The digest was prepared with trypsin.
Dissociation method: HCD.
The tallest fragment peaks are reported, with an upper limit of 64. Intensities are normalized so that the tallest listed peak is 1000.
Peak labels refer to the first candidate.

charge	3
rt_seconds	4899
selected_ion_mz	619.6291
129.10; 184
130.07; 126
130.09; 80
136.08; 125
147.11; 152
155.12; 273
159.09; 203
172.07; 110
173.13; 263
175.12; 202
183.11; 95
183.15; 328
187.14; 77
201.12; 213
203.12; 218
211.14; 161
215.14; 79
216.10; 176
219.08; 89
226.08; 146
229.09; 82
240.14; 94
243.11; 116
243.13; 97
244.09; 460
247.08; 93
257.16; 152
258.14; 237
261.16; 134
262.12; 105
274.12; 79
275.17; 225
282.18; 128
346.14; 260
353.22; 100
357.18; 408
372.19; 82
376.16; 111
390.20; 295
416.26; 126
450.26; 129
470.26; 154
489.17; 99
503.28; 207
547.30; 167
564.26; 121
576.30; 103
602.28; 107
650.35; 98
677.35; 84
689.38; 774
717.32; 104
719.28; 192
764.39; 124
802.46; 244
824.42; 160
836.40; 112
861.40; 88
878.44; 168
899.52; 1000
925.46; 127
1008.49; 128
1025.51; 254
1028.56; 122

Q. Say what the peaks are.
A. {"y(1)-H2O": 129.10, "y(1)-NH3": 130.09, "y(1)": 147.11, "a(2)": 203.12, "y(2)-H2O": 257.16, "y(2)-NH3": 258.14, "y(2)": 275.17, "b(3)": 346.14, "y(3)-H2O": 372.19, "internal-FNN": 376.16, "y(3)": 390.20, "internal-DMNQ": 489.17, "y(4)": 503.28, "y(5)": 650.35, "b(6)": 719.28, "y(6)": 764.39, "y(7)-NH3": 861.40, "y(7)": 878.44, "y(8)-NH3": 1008.49, "y(8)": 1025.51}

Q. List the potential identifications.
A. VMDMNQIFNNFLDQK (confidence 99%)
Another precursor seems to contribute: NEILSC[Carbamidomethyl]LEPLAAMIQR (3+), giving y(1) 175.12, b(2) 244.09, b(3) 357.18, y(3) 416.26, b(4) 470.26, y(4) 547.30, y(6) 689.38, y(7) 802.46, y(8) 899.52, y(9) 1028.56